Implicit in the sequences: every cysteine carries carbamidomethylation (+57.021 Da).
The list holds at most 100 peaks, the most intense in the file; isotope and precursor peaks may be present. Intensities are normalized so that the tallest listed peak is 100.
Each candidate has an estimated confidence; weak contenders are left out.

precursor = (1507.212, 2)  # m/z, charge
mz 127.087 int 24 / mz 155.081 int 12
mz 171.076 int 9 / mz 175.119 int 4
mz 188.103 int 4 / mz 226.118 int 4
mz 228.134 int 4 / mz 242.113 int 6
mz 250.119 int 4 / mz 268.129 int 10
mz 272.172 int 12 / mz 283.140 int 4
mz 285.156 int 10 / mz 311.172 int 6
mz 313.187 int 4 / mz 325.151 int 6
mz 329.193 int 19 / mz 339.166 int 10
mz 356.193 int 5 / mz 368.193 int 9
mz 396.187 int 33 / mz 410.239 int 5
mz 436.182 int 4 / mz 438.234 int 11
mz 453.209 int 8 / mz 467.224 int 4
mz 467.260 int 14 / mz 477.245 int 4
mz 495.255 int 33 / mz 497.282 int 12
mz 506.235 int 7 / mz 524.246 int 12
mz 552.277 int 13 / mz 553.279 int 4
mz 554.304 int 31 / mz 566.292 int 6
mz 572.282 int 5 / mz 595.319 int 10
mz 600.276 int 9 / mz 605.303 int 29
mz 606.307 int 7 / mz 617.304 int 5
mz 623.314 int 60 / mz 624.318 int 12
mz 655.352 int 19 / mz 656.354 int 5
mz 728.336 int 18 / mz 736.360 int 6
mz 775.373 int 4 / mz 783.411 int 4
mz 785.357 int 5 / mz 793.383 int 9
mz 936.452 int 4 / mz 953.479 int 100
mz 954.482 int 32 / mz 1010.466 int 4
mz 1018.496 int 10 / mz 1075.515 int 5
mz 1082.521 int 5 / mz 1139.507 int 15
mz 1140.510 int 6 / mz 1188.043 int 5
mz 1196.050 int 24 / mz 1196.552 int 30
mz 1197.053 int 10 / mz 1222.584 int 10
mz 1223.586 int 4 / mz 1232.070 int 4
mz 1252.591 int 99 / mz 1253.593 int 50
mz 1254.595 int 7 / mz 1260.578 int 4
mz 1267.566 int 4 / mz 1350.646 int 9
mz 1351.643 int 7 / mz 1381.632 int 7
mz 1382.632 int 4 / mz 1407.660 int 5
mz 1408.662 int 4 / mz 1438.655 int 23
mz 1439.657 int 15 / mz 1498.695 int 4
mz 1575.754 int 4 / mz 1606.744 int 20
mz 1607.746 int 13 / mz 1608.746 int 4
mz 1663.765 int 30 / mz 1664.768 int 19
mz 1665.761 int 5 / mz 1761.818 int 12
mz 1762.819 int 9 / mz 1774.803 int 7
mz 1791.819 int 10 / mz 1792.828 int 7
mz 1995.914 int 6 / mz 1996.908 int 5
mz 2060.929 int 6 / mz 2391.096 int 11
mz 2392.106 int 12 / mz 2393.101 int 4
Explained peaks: 175.119: y1, 272.172: y2, 329.193: y3, 497.282: y5, 554.304: y6, 655.352: y7, 783.411: y8, 953.479: y10, 1082.521: y11, 1252.591: y13, 1381.632: y14, 1438.655: y15, 1606.744: y17, 1663.765: y18, 1791.819: y19, 1995.914: y21, 2391.096: y25, 1196.050: y25++, 155.081: b2, 268.129: b3, 325.151: b4, 396.187: b5, 495.255: b6, 552.277: b7, 623.314: b8, 736.360: b9, 793.383: b10, 1018.496: b12, 1075.515: b13, 1222.584: b14, 1350.646: b15, 1407.660: b16, 1575.754: b18, 1761.818: b20, 2060.929: b23, 936.452: y10-NH3, 1774.803: y19-NH3, 250.119: b3-H2O, 477.245: b6-H2O, 605.303: b8-H2O, 775.373: b10-H2O, 127.087: a2, 368.193: a5, 467.260: a6, 595.319: a8, 171.076: int(P[Oxidation]G), 226.118: int(PQ), 228.134: int(GAV), 242.113: int(P[Oxidation]GA), 283.140: int(GPQ), 285.156: int(GAVG), 339.166: int(PP[Oxidation]GA), 438.234: int(PP[Oxidation]GAV), 453.209: int(P[Oxidation]GPQG), 600.276: int(P[Oxidation]GPQGF), 553.279: b7 iso1, 606.307: b8-H2O iso1, 624.318: b8 iso1, 656.354: y7 iso1, 954.482: y10 iso1, 1196.552: y25++ iso1, 1197.053: y25++ iso2, 1223.586: b14 iso1, 1253.593: y13 iso1, 1254.595: y13 iso2, 1351.643: b15 iso1, 1382.632: y14 iso1, 1408.662: b16 iso1, 1439.657: y15 iso1, 1607.746: y17 iso1, 1608.746: y17 iso2, 1664.768: y18 iso1, 1665.761: y18 iso2, 1762.819: b20 iso1, 1792.828: y19 iso1, 1996.908: y21 iso1, 2392.106: y25 iso1, 2393.101: y25 iso2
Sequence: GPP[Oxidation]GAVGAP[Oxidation]GPQGFQGPAGEP[Oxidation]GEP[Oxidation]GQTGPAGPR [moderate, 70%] or GP[Oxidation]PGAVGAP[Oxidation]GPQGFQGPAGEP[Oxidation]GEP[Oxidation]GQTGPAGPR [very low, 5%]
The peaks do not settle the modification site.
Neutral mass: 3012.409 Da

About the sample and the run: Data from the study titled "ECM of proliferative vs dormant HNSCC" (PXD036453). Organisms in this study: Homo sapiens and Mus musculus. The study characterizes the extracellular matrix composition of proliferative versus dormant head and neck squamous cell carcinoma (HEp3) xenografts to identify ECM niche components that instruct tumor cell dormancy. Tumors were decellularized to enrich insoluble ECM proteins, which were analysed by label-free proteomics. Conditions of this sample: strain: HEp3; material: tumor xenograft; health: head and neck squamous cell carcinoma; tumor state: proliferative; extract: decellularized ECM-enriched insoluble fraction. The peptides come from proteins digested with trypsin. For these measurements the instrument was LTQ Orbitrap Velos.